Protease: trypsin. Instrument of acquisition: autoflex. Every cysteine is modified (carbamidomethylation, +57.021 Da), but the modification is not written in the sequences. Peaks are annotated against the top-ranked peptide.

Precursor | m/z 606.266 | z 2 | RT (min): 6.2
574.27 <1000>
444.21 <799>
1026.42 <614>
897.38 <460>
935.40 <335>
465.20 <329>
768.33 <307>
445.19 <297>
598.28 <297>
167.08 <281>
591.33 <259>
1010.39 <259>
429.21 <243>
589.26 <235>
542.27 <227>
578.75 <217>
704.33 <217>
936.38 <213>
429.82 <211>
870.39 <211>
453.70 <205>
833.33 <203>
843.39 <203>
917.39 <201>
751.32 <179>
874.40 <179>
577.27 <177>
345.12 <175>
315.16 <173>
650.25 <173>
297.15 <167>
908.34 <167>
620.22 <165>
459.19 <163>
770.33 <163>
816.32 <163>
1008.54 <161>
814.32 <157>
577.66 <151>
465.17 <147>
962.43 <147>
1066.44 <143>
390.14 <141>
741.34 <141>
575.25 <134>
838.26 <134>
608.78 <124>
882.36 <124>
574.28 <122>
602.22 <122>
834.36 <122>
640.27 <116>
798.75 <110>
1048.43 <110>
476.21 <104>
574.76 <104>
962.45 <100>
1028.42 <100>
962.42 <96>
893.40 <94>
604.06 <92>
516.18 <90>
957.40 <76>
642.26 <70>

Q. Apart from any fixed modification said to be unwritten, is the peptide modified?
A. Yes, list oxidation on M6.

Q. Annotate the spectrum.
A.
| m/z | ion |
|---|---|
| 640.27 | y5 |
| 768.33 | y6 +Q |
| 897.38 | y7 +E |
| 1026.42 | y8 +E |
| 315.16 | b3 +GKE |
| 444.21 | b4 +E |
| 833.33 | b7 +QM(+15.99)N |
| 476.21 | y4-NH3 |
| 962.42 | y8-CH4SO |
| 297.15 | b3-H2O |
| 816.32 | b7-NH3 |
| 870.39 | b8-CH4SO |
| 459.19 | b8-NH3^2 |
| 574.27 | parent-CH4SO^2 |

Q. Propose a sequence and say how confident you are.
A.
1. GKEEQM(+15.99)NTMK, probability 85%
2. GKEEQMNTM(+15.99)K, probability 10%

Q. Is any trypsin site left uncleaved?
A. The peptide has 1, after K2.

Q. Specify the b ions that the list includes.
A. b3, b4 and b7.

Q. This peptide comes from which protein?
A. Kinectin (KTN1, Q86UP2), residues 871 to 880.

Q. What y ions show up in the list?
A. y5, y6, y7 and y8.